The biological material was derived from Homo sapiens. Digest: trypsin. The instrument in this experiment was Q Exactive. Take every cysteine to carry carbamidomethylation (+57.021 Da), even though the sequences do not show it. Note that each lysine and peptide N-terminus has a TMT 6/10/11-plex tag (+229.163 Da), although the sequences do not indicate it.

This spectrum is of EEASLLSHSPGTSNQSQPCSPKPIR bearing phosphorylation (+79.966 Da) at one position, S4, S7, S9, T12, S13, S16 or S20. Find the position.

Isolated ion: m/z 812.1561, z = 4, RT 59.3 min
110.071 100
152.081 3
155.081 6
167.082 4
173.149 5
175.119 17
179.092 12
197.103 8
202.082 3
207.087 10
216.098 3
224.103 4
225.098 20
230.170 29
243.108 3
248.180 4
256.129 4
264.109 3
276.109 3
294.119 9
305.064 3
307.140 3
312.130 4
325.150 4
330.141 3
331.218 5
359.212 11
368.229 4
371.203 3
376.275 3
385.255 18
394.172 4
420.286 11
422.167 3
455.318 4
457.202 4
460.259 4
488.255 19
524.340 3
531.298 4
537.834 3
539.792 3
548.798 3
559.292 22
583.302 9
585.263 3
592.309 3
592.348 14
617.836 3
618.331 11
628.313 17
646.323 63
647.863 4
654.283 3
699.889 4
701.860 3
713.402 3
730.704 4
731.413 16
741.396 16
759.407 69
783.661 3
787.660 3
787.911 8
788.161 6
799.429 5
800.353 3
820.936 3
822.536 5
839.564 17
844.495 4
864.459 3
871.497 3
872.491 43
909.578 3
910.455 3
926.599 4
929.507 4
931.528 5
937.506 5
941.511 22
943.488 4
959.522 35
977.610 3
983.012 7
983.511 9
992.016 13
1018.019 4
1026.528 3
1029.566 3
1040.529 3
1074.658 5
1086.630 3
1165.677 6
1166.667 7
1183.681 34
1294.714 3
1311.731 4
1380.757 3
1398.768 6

The peptide is EEASLLSHS[Phospho]PGTSNQSQPCSPKPIR; the site is S9. Checked against b8++ at 548.798 and b7+ at 959.522: S9 fits, no fit for S7. Localization to S9 is in line with y15++ at 943.488 and y16++ at 992.016; localization to T12 is not. The ions y13++ at 864.459, y15++ at 943.488 and y16++ at 992.016 fit S9 and not S13.

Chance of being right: 95%
Peak annotations:
Imm-H 110.071
internal PG 155.081
y1+ 175.119
internal SH-CO 197.103
internal SN 202.082
internal SH-H2O 207.087
internal QS 216.098
internal SH 225.098
cleaved tag 230.170
internal NQ 243.108
internal PGT 256.129
internal HS[Phospho] 305.064
internal SNQ-H2O 312.130
internal SNQ 330.141
a1+ 331.218
b1+ 359.212
y3-NH3+ 368.229
y3+ 385.255
y5++ 420.286
internal PK 455.318
internal PGTSN 457.202
a2+ 460.259
b2+ 488.255
a3+ 531.298
b8-H2O++ 539.792
b8++ 548.798
b3+ 559.292
b9-H3PO4++ 583.302
internal PGTSNQ 585.263
y8++ 592.348
a4+ 618.331
b4-H2O+ 628.313
b4+ 646.323
y9-NH3++ 647.863
y10++ 699.889
a5+ 731.413
b5-H2O+ 741.396
b5+ 759.407
precursor-H3PO4++++ 787.660
precursor-H3PO4++++ M+1 787.911
precursor-H3PO4++++ M+2 788.161
internal PCSPK 799.429
y12++ 820.936
y5-NH3+ 822.536
y5+ 839.564
a6+ 844.495
y13++ 864.459
b6+ 872.491
y6-NH3+ 909.578
y6+ 926.599
a7+ 931.528
b7-H2O+ 941.511
y15++ 943.488
b7+ 959.522
y16-H2O++ 983.012
y16-NH3++ 983.511
y16++ 992.016
y17-H3PO4++ 1026.528
y7+ 1086.630
y8-H2O+ 1165.677
y8+ 1183.681
y9-NH3+ 1294.714
y9+ 1311.731
y10-H2O+ 1380.757
y10+ 1398.768